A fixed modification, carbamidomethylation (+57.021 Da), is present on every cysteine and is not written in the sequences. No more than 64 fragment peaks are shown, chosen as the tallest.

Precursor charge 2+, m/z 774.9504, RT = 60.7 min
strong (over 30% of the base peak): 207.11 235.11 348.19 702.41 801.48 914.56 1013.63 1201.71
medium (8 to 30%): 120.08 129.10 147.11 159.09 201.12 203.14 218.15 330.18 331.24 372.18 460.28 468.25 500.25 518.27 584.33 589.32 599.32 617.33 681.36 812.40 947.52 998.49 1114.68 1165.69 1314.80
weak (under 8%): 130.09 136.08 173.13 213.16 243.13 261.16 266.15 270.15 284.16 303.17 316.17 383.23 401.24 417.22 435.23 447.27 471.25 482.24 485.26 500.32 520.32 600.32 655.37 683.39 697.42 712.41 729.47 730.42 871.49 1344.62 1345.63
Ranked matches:
1. SFLSTVLVIEELAK [0.99]
Modifications: none
Calculated mass: 1547.8811 Da
Precursor error: +3.3 ppm
Bond coverage: 12 of 13
Measured neutral mass: 1547.886 Da
What each peak is: imm F 120.08, y1-18 129.10, y1-17 130.09, y1 147.11, y2-17 201.12, a2 207.11, VL internal 213.16, y2 218.15, b2 235.11, IE internal 243.13, FL internal 261.16, b3-18 330.18, y3 331.24, b3 348.19, IEE internal 372.18, y7^2+ 401.24, b4-18 417.22, b4 435.23, y4 460.28, VIEE internal 471.25, IEEL internal 485.26, b5-18 518.27, y5 589.32, b6-18 617.33, y6 702.41, b7-18 730.42, y7 801.48, y8 914.56, y9 1013.63, y10 1114.68, y11 1201.71, y12 1314.80

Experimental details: organism=Homo sapiens. The method of fragmentation was HCD.